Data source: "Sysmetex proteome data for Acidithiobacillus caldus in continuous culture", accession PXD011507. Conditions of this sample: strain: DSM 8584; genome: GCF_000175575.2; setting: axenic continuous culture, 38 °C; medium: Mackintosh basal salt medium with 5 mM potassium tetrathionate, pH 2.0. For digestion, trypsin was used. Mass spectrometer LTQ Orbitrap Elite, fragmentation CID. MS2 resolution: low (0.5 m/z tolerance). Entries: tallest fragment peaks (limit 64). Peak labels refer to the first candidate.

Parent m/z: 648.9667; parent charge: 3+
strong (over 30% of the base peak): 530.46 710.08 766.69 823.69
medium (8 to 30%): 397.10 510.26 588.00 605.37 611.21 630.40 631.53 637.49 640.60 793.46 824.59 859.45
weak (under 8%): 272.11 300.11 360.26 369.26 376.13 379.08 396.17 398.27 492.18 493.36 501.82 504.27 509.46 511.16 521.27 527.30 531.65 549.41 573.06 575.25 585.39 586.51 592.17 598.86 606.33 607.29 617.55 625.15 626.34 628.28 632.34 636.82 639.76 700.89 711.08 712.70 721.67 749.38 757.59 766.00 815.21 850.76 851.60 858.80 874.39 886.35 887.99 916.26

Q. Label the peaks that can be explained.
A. 376.13: y4, 504.27: y6, 575.25: y7, 749.38: y9, 530.46: y12^2, 588.00: y13^2, 710.08: y15^2, 766.69: y16^2, 823.69: y17^2, 611.21: y20^3, 630.40: y21^3, 300.11: b5, 527.30: b7, 886.35: b10, 397.10: b6-17, 510.26: b7-17, 398.27: b6-17 iso1, 511.16: b7-17 iso1

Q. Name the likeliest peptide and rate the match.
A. GGGGANLDEDGPRSSAGAGSGR
Confidence: confident

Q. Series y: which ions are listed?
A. y4, y6, y7, y9, y12, y13, y15, y16, y17, y20 and y21.